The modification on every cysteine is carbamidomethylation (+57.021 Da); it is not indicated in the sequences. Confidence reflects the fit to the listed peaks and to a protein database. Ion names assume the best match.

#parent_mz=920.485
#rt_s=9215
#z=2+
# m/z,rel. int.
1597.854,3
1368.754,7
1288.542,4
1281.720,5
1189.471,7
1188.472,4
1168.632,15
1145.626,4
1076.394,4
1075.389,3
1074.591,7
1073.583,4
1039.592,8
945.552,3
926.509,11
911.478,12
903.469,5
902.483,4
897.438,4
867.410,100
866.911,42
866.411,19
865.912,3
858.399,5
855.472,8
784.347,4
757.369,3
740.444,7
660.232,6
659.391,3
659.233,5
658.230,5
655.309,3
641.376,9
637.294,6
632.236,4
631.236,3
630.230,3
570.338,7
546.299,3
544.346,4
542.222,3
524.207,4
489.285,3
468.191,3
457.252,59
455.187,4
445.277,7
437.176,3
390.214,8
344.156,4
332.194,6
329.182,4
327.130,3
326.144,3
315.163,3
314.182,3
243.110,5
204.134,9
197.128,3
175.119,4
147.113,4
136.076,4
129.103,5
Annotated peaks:
175.119 → y1+
457.252 → y4+
570.338 → y5+
641.376 → y6+
740.444 → y7+
855.472 → y8+
926.509 → y9+
1039.592 → y10+
1168.632 → y11+
1281.720 → y12+
1368.754 → y13+
1597.854 → y15+
243.110 → b2+
344.156 → b3+
326.144 → b3-H2O+
327.130 → b3-NH3+
455.187 → b4-NH3+
542.222 → b5-NH3+
655.309 → b6-NH3+
784.347 → b7-NH3+
897.438 → b8-NH3+
911.478 → prec-H2O++
329.182 → int(QSI)
Possible sequences:
  QNTQSIELADVAIPQGR | 99%
Mods: none
Theoretical neutral mass: 1838.9486 Da
Backbone bonds with an ion: 13 of 16
Residues the ladder does not order: Q1-N2, P14-G16

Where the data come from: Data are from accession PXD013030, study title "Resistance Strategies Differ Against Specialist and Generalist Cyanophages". Sample details: organism: Synechococcus; treatment: cyanophage infection. Proteolysis was carried out with trypsin. Data were collected with HCD fragmentation on Q Exactive.